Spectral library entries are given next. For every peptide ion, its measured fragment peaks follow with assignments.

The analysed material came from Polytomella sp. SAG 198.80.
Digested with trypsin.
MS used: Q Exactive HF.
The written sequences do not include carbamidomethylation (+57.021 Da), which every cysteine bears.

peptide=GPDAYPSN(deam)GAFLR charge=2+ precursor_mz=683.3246
129.102 / 23
143.081 / 32
147.113 / 24
171.112 / 25
175.119 / 36 [y(1)]
197.128 / 50
242.150 / 243
270.108 / 64 [b(3)]
285.192 / 37
289.132 / 23
307.143 / 220
313.186 / 194
318.128 / 30
320.123 / 30
327.202 / 25
330.166 / 25
341.145 / 41 [b(4)]
388.149 / 28
406.210 / 132
419.176 / 77
431.212 / 54
437.211 / 25
459.187 / 55
476.212 / 85
496.238 / 48
504.267 / 26
512.271 / 25
514.249 / 75
519.296 / 126
530.279 / 27
532.260 / 109
537.277 / 23
563.330 / 249 [y(5)]
585.290 / 43
595.303 / 53
603.299 / 57
613.322 / 47
631.331 / 94
634.318 / 113
645.341 / 24
665.311 / 50
678.356 / 221 [y(6)]
698.376 / 35
702.359 / 35
718.365 / 106
735.369 / 151
765.385 / 103 [y(7)]
774.398 / 51
783.376 / 59
814.419 / 60
818.437 / 71
824.384 / 39
831.449 / 118
836.416 / 345
844.428 / 86 [y(8)-H2O]
862.439 / 892 [y(8)]
882.447 / 41
901.447 / 71
930.512 / 125
937.464 / 999
1025.504 / 197 [y(9)]
1028.581 / 125
1050.548 / 460
1121.582 / 410
Posterior probability: 99%

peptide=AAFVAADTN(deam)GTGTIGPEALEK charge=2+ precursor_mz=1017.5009
120.080 / 63 [immonium F]
129.101 / 23 [y(1)-H2O]
136.075 / 18
175.117 / 32
214.117 / 21
219.148 / 32
227.102 / 17 [internal PE]
240.134 / 17
242.150 / 17
245.127 / 43
258.126 / 67
285.156 / 20
290.080 / 18
290.147 / 227 [b(3)]
298.137 / 24 [internal PEA]
313.184 / 26
316.164 / 27
318.180 / 43
333.191 / 18
342.173 / 27
344.194 / 31
357.176 / 25
361.206 / 138
384.220 / 18
389.216 / 114 [b(4)]
415.235 / 33
416.304 / 21
432.263 / 32
460.264 / 140 [b(5)]
468.241 / 53
531.288 / 55 [b(6)]
588.266 / 32
597.281 / 40
610.272 / 45
630.356 / 40
646.305 / 48 [b(7)]
684.260 / 49
686.371 / 230 [y(6)]
743.392 / 999 [y(7)]
747.355 / 72 [b(8)]
829.403 / 61
844.416 / 667
856.467 / 229 [y(8)]
904.437 / 82
920.425 / 93
926.500 / 131
932.455 / 81
957.507 / 89 [y(9)]
1005.478 / 91
1014.533 / 233 [y(10)]
1083.469 / 145
1104.541 / 230
1115.553 / 142
1161.601 / 600
1172.597 / 744 [y(12)]
1219.561 / 158
1274.663 / 337
1287.620 / 356 [y(13)]
1379.641 / 416
1388.663 / 480 [y(14)]
1431.724 / 265
1503.699 / 530 [y(15)]
1574.726 / 317 [b(17)]
1615.842 / 668
Posterior probability: 99%